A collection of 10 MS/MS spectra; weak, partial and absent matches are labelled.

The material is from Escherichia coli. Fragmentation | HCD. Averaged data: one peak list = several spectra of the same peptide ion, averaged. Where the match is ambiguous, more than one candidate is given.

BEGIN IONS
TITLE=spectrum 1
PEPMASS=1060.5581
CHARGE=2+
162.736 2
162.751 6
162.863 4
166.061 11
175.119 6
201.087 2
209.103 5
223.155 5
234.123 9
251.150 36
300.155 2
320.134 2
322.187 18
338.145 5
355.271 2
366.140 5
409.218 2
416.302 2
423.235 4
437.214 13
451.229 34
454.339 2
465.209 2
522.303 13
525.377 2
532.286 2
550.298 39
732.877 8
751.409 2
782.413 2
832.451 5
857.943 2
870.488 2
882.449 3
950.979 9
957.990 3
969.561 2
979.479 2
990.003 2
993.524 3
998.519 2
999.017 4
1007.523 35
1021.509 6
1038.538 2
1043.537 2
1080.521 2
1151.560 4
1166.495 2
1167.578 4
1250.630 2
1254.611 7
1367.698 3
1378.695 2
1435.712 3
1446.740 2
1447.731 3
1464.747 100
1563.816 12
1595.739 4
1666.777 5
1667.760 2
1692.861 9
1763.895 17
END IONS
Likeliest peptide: KIIVAC[+57.0215]GGAVATSTMAAEEIK [probable, 90%]
Protein match: PTS system galactitol-specific EIIB component (gatB, P37188)
Taxon: Escherichia coli
Peak assignments: 979.479 y9, 1080.521 y10 +T, 1151.560 y11 +A, 1250.630 y12 +V, 1378.695 y14 +GA, 1435.712 y15 +G, 1595.739 y16 +C[+57.0215], 1666.777 y17 +A, 355.271 b3 +KII, 454.339 b4 +V, 525.377 b5 +A, 870.488 b9, 969.561 b10 +V, 1667.760 y17 isotope

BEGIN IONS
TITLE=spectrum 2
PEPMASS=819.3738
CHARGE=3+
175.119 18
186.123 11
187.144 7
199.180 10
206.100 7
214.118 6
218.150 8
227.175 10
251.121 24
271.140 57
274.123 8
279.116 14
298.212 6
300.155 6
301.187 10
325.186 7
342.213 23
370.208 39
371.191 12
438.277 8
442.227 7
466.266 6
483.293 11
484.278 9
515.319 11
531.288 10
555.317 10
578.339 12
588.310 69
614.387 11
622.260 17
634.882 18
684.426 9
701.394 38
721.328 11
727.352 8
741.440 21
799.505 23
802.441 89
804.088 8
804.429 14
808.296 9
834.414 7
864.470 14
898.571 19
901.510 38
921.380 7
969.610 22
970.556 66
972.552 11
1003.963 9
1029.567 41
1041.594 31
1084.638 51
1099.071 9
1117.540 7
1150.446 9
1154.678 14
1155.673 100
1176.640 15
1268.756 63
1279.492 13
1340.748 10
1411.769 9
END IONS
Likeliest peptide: LC[+57.0215]EGSC[+57.0215]TLN[+0.9840]DEFGAVTIGNIER [confident, 99%]
Protein match: Glutamate synthase [NADPH] small chain (gltD, P09832)
Taxon: Escherichia coli
Peak assignments: 175.119 y1 +R, 531.288 y4 +NIE, 588.310 y5 +G, 701.394 y6 +I, 802.441 y7 +T, 901.510 y8 +V, 972.552 y9 +A, 1029.567 y10 +G, 1176.640 y11 +F, 274.123 b2 +LC[+57.0215], 808.296 b7, 921.380 b8 +L

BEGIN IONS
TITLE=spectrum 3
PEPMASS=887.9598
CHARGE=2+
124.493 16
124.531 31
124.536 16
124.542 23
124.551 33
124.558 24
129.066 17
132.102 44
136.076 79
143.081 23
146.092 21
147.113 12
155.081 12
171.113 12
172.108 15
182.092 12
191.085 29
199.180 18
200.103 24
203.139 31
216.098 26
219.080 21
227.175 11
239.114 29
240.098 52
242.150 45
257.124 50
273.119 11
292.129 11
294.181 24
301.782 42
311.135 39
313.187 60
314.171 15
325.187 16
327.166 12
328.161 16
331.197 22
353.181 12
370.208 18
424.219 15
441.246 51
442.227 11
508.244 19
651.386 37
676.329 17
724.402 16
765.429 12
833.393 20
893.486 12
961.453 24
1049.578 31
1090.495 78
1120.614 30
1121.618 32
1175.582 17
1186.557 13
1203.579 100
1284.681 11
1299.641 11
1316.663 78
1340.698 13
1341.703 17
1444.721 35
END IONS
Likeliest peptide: LGYTFNHQELLQQAL [confident, 99%]
Protein match: Ribonuclease 3 (rnc, P0A7Y0)
Taxon: Escherichia coli
Peak assignments: 132.102 y1 +L, 203.139 y2 +A, 331.197 y3 +Q, 1340.698 y11, 171.113 b2 +LG, 833.393 b7, 961.453 b8 +Q, 1090.495 b9 +E, 1203.579 b10 +L, 1316.663 b11 +L, 1444.721 b12 +Q, 313.187 y3-H2O, 314.171 y3-NH3, 441.246 y4-H2O, 442.227 y4-NH3, 1186.557 b10-NH3, 1299.641 b11-NH3, 1175.582 a10, 328.161 internal QQA, 370.208 internal LQQ, 508.244 internal HQEL, 136.076 Imm-Y, 1341.703 y11 isotope

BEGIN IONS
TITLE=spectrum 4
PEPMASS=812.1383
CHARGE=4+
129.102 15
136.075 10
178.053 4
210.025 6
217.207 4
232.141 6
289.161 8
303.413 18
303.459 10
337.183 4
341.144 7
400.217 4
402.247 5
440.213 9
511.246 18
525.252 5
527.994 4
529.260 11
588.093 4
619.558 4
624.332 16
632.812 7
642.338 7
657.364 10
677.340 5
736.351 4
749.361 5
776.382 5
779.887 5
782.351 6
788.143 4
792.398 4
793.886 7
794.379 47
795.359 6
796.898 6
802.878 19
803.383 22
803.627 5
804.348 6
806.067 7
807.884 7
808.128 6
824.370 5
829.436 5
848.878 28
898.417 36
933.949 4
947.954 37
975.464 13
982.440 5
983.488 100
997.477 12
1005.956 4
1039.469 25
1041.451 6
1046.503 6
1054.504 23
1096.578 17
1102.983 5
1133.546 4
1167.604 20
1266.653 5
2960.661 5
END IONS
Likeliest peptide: KWTDQSGQDRYTTEVVVNVGGTM[+15.9949]QM[+15.9949]LGGR [probable, 90%]
Protein match: Single-stranded DNA-binding protein (ssb, P0AGE0)
Taxon: Escherichia coli
Peak assignments: 232.141 y2 +GR, 289.161 y3 +G, 402.247 y4 +L, 677.340 y6 +QM[+15.9949], 824.370 y7 +M[+15.9949], 982.440 y9 +GT, 1039.469 y10 +G, 803.383 b7, 848.878 b14++, 898.417 b15++ +V, 947.954 b16++ +V, 997.477 b17++ +V, 1054.504 b18++ +N, 736.351 b19+++ +V, 975.464 y10-CH4SO, 807.884 precursor-NH3++++, 136.075 Imm-Y, 808.128 precursor-NH3++++ isotope

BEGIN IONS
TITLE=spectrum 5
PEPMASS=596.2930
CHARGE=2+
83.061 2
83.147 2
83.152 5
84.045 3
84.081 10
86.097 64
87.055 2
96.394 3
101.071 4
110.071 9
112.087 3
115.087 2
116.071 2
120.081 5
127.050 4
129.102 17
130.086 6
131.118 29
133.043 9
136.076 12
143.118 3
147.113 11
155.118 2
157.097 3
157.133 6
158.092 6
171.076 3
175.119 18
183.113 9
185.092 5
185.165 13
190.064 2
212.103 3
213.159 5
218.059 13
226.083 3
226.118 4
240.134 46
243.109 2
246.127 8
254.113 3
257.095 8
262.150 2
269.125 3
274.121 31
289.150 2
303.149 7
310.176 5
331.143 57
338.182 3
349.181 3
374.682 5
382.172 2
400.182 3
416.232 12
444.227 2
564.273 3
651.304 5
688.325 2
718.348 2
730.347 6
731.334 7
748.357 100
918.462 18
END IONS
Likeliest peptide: LC[+57.0215]GIPSSQSSR [confident, 99%]
Protein match: RepFIB replication protein A (repB, Q57154)
Taxon: Escherichia coli
Peak assignments: 175.119 y1 +R, 262.150 y2 +S, 349.181 y3 +S, 564.273 y5 +SQ, 651.304 y6 +S, 748.357 y7 +P, 374.682 y7++, 918.462 y9 +GI, 274.121 b2 +LC[+57.0215], 331.143 b3 +G, 444.227 b4 +I, 158.092 y1-NH3, 730.347 y7-H2O, 731.334 y7-NH3, 246.127 a2, 303.149 a3, 416.232 a4, 157.097 internal PS-CO, 185.092 internal PS, 190.064 internal C[+57.0215]G-CO, 218.059 internal C[+57.0215]G, 400.182 internal PSSQ, 84.045 Imm-Q-NH3, 86.097 Imm-L/I, 101.071 Imm-Q, 112.087 Imm-R-NH3, 133.043 Imm-C(cam)

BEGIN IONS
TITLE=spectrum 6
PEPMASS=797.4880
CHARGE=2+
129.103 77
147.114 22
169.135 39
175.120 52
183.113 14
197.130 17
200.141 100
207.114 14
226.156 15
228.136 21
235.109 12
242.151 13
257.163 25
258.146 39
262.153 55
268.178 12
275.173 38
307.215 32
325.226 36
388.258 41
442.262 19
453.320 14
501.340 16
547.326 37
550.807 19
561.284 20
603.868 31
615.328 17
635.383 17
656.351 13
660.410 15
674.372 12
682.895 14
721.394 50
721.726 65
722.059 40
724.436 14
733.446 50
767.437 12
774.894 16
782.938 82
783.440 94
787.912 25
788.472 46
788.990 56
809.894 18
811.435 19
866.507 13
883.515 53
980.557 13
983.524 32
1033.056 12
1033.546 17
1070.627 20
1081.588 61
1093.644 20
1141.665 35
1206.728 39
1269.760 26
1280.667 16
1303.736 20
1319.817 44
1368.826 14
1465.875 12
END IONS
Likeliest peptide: KPVKANEVNLLLQK [confident, 99%]
Protein match: D-erythrose-4-phosphate dehydrogenase (epd, P0A9B6)
Taxon: Escherichia coli
Peak assignments: 147.114 y1 +K, 275.173 y2 +Q, 388.258 y3 +L, 501.340 y4 +L, 1070.627 y9, 1141.665 y10 +A, 1269.760 y11 +K, 635.383 y11++, 1368.826 y12 +V, 1465.875 y13 +P, 733.446 y13++, 226.156 b2 +KP, 325.226 b3 +V, 453.320 b4 +K, 767.437 b7 +ANE, 866.507 b8 +V, 980.557 b9 +N, 1093.644 b10 +L, 547.326 b10++, 1206.728 b11 +L, 603.868 b11++, 1319.817 b12 +L, 660.410 b12++, 724.436 b13++ +Q, 129.103 y1-H2O, 257.163 y2-H2O, 258.146 y2-NH3, 307.215 b3-H2O

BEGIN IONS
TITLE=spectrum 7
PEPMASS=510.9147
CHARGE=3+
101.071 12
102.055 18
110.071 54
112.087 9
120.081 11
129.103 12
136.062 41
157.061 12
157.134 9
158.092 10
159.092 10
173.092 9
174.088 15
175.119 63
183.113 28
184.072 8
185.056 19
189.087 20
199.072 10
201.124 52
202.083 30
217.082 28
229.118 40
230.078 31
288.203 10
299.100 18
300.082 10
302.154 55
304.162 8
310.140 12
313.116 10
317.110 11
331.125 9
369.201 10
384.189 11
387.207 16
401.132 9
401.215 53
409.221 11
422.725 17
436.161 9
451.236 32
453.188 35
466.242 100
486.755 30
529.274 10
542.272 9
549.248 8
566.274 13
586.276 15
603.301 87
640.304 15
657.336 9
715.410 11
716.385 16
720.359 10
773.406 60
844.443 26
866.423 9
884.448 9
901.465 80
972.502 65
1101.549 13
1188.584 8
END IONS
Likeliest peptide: LDNSEAGAGLHGSFR [confident, 99%]
Peak assignments: 175.119 y1 +R, 409.221 y3 +SF, 466.242 y4 +G, 603.301 y5 +H, 302.154 y5++, 716.385 y6 +L, 773.406 y7 +G, 387.207 y7++, 844.443 y8 +A, 422.725 y8++, 901.465 y9 +G, 451.236 y9++, 972.502 y10 +A, 486.755 y10++, 1101.549 y11 +E, 1188.584 y12 +S, 229.118 b2 +LD, 158.092 y1-NH3, 586.276 y5-NH3, 542.272 y11-H2O++, 201.124 a2, 174.088 internal NS-CO, 184.072 internal NS-H2O, 189.087 internal SE-CO, 199.072 internal SE-H2O, 202.083 internal NS, 217.082 internal SE, 230.078 internal DN, 299.100 internal DNS-H2O, 313.116 internal NSE-H2O, 317.110 internal DNS, 331.125 internal NSE, 102.055 Imm-E, 110.071 Imm-H, 112.087 Imm-R-NH3, 120.081 Imm-F

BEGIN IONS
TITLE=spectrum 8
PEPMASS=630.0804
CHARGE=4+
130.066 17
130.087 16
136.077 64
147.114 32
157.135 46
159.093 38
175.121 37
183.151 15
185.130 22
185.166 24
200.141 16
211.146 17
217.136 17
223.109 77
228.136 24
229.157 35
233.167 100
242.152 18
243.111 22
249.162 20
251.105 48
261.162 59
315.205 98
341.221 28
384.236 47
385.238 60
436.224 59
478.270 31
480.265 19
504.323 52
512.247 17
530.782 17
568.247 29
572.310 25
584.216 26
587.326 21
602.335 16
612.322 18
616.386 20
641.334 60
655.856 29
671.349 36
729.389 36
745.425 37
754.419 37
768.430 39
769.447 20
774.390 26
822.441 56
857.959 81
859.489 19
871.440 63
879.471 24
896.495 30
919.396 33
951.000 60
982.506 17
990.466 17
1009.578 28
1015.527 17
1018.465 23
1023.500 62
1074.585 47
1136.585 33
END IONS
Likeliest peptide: LFLN[+0.9840]QWASVFHIKENTARGER [probable, 90%]
Peak assignments: 175.121 y1 +R, 530.782 y9++, 587.326 y10++ +I, 655.856 y11++ +H, 822.441 y14++ +SVF, 951.000 y16++ +WA, 261.162 b2 +LF, 729.389 b12++, 857.959 b14++ +KE, 572.310 b14+++, 233.167 a2, 159.093 Imm-W

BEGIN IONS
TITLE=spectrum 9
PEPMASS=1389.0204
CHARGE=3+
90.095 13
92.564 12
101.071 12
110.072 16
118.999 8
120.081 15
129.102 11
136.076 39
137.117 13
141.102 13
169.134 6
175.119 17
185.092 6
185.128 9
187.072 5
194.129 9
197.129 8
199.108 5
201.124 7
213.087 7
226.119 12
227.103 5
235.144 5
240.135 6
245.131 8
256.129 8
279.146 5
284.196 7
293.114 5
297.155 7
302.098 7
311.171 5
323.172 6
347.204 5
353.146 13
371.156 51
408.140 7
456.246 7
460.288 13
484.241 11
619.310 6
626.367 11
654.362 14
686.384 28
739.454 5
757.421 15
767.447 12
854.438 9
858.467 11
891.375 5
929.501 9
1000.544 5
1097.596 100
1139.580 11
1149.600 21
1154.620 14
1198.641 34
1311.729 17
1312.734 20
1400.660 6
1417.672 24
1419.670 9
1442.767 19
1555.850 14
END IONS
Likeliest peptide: KYVIGHLCSSSTQPASDIYEDEGILM[+15.9949]ITPAATAPELTAR [probable, 85%]; something else [unlikely, 15%]
Protein match: Leu/Ile/Val-binding protein (livJ, P0AD96)
Taxon: Escherichia coli
Peak assignments: 175.119 y1 +R, 347.204 y3 +TA, 460.288 y4 +L, 686.384 y6 +PE, 757.421 y7 +A, 858.467 y8 +T, 929.501 y9 +A, 1000.544 y10 +A, 1097.596 y11 +P, 1198.641 y12 +T, 1311.729 y13 +I, 240.135 internal PAA, 256.129 internal PAS, 284.196 internal GIL, 297.155 internal QPA, 302.098 internal DEG, 371.156 internal PASD, 408.140 internal YED, 484.241 internal PASDI, 101.071 Imm-Q, 110.072 Imm-H, 136.076 Imm-Y, 1312.734 y13 isotope

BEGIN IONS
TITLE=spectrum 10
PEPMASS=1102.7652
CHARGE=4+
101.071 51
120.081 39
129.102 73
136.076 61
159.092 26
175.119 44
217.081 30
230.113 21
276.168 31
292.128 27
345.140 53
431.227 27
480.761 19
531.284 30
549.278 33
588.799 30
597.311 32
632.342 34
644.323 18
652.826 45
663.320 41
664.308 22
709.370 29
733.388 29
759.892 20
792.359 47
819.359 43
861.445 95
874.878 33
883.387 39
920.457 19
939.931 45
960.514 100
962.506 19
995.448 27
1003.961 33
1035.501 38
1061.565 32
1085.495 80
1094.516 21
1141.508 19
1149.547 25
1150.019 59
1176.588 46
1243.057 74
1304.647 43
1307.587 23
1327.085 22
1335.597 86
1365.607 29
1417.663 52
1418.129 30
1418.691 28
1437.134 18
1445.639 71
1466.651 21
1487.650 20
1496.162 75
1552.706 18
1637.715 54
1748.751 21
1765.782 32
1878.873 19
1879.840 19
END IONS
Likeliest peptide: LGFKGETQIN[+0.9840]DQLTGYGQWEYNIQANNTESSKN[+0.9840]QSWTR [possible, 45%]; LGFKGETQINDQLTGYGQWEYN[+0.9840]IQANNTESSKN[+0.9840]QSWTR [unlikely, 35%]; something else [unlikely, 20%]
The peaks do not settle the modification site.
Peak assignments (top candidate): 175.119 y1 +R, 276.168 y2 +T, 549.278 y4 +SW, 792.359 y6 +N[+0.9840]Q, 920.457 y7 +K, 1094.516 y9 +SS, 1552.706 y13, 632.342 b6, 733.388 b7 +T, 861.445 b8 +Q, 431.227 b8++, 1307.587 y11-NH3, 1765.782 y30-NH3++, 1879.840 y32-H2O++, 345.140 internal NTE, 101.071 Imm-Q, 120.081 Imm-F, 136.076 Imm-Y, 159.092 Imm-W